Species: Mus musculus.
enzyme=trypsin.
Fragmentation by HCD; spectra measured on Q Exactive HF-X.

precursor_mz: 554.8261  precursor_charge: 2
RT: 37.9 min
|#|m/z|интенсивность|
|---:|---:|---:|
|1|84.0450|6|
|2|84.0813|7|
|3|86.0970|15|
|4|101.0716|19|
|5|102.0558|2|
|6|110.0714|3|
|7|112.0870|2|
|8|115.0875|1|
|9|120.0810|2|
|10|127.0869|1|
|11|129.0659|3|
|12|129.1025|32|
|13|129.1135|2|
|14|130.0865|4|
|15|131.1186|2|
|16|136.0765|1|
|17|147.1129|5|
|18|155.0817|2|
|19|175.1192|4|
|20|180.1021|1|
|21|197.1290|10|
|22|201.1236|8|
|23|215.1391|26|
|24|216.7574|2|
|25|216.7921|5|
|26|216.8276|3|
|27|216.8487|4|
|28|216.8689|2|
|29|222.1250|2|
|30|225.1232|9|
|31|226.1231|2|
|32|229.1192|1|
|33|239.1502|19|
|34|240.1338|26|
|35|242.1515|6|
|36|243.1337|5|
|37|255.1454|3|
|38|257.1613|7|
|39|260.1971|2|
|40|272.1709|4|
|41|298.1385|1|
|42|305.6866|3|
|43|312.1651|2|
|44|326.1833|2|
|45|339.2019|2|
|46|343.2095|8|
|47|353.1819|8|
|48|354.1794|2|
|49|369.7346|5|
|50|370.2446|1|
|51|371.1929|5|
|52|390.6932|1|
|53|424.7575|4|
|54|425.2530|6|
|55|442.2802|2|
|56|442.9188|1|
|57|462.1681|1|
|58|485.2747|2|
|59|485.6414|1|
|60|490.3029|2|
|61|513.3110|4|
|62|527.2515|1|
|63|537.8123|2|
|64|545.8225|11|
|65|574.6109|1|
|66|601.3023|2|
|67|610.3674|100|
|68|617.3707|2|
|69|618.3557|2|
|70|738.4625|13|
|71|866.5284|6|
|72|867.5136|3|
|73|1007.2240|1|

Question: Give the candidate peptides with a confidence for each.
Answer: EIQKPAVAPR (firm)

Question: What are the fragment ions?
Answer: y1 = 175.1192 | y2 = 272.1709 | y3 = 343.2095 | y4 = 442.2802 | y5 = 513.3110 | y5^2+ = 257.1613 | y6 = 610.3674 | y6^2+ = 305.6866 | y7 = 738.4625 | y7^2+ = 369.7346 | y8 = 866.5284 | y9^2+ = 490.3029 | b2 = 243.1337 | b3 = 371.1929 | y2-NH3 = 255.1454 | y3-NH3 = 326.1833 | y4-NH3 = 425.2530 | b2-H2O = 225.1232 | b3-H2O = 353.1819 | a1 = 102.0558 | a2 = 215.1391 | precursor-H2O^2+ = 545.8225 | internal IQ = 242.1515 | internal PAVA = 339.2019 | internal IQK = 370.2446 | imm. E-H2O = 84.0450 | imm. K-NH3 = 84.0813 | imm. L/I = 86.0970 | imm. Q = 101.0716 | imm. R-NH3 = 112.0870 | imm. R = 129.1135

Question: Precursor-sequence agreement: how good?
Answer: Calculation gives m/z 554.8273, hence an error of -2.2 ppm.

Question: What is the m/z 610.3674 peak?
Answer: m/z: 610.3674 | Ion: y6 | Description: the last 6 residues (PAVAPR), charge 1+

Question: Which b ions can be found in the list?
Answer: b2 and b3.

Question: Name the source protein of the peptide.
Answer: Protein PRRC2A (Prrc2a, Q7TSC1), residues 32 to 41.